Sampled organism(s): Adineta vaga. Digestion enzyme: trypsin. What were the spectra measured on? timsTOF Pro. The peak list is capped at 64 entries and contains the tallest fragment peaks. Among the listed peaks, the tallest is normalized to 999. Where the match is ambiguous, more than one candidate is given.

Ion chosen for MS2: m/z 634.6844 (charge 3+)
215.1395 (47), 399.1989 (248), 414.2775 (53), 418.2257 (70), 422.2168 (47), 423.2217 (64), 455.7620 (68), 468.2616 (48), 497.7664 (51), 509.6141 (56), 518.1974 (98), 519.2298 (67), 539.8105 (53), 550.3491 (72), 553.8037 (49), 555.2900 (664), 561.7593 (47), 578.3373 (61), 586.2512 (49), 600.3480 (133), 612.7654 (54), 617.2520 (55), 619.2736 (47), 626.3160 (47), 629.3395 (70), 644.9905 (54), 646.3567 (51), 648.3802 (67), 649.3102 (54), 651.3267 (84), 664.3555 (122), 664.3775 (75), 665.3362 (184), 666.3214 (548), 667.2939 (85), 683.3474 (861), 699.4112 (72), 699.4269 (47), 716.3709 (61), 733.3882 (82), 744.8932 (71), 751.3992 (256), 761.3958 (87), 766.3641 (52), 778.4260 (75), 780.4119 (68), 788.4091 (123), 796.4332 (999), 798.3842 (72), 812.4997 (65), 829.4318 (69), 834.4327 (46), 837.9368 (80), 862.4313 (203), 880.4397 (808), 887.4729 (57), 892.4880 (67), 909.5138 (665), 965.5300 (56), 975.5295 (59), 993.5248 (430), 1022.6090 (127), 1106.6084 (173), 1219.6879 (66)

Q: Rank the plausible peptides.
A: KVVSYSSELLLQGVHDK
P(correct): 99%
Lower-ranked matches: nothing close

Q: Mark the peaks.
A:
- 399.1989: y3
- 555.2900: y5
- 683.3474: y6
- 796.4332: y7
- 909.5138: y8
- 1022.6090: y9
- 744.8932: y13++
- 788.4091: y14++
- 837.9368: y15++
- 887.4729: y16++
- 414.2775: b4
- 751.3992: b7
- 880.4397: b8
- 993.5248: b9
- 1106.6084: b10
- 553.8037: b10++
- 1219.6879: b11
- 665.3362: y6-H2O
- 666.3214: y6-NH3
- 778.4260: y7-H2O
- 892.4880: y8-NH3
- 829.4318: y15-NH3++
- 646.3567: b6-H2O
- 733.3882: b7-H2O
- 862.4313: b8-H2O
- 975.5295: b9-H2O
- 965.5300: a9
- 422.2168: internal-QGVH